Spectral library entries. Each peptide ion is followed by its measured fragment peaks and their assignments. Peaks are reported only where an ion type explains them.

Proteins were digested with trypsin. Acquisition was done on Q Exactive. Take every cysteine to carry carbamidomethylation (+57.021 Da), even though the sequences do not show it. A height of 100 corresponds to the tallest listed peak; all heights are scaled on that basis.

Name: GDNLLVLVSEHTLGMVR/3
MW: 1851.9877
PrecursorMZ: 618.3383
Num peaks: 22
102.055 7 imm. E
110.072 43 imm. H
145.061 10 a2
173.056 9 b2
175.119 37 y1
185.165 80 internal-LV-CO
213.161 100 internal-LV
230.076 9 internal-DN
287.101 55 b3
341.218 10 internal-NLL
372.192 13 a4
400.188 9 b4
405.224 9 y3
462.252 18 y4
513.275 12 b5
515.264 27 y9++
575.333 40 y5
676.378 45 y6
813.443 59 y7
942.481 13 y8
1029.515 89 y9
1128.581 29 y10
Reliability: confident, 99%